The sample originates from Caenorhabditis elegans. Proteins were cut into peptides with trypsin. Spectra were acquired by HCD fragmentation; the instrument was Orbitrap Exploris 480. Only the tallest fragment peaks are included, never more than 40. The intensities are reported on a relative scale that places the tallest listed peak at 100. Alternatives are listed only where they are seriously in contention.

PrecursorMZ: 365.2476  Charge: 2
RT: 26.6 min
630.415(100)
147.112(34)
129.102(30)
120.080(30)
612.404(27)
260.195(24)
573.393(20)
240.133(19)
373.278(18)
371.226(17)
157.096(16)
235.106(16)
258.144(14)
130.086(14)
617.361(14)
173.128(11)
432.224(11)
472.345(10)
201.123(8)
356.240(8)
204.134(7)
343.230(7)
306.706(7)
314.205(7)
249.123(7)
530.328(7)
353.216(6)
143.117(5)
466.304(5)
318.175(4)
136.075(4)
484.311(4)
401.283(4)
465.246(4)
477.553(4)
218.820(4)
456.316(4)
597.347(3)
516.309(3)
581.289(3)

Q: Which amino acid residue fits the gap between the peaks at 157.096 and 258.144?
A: A residue mass of 101.048, that of threonine (T), matches the observed gap of 101.048.

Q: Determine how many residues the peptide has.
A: The peptide is 7 residues long.

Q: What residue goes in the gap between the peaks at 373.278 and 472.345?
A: Taking the difference yields 99.067, in agreement with valine (V), residue mass 99.068.

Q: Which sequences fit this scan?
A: VGTVLLK [99%]

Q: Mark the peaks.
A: y6 at 630.42, y1 at 147.11, a2 at 129.10, y6-H2O at 612.40, y2 at 260.20, y5 at 573.39, b3-H2O at 240.13, y3 at 373.28, GTVL internal at 371.23, b2 at 157.10, b3 at 258.14, y1-NH3 at 130.09, TV-CO internal at 173.13, y4 at 472.35, TV internal at 201.12, parent-H2O++ at 356.24, y6-H2O++ at 306.71, TVL internal at 314.21

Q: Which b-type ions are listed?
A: b2 and b3.

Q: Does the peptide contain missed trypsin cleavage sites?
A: No site was missed.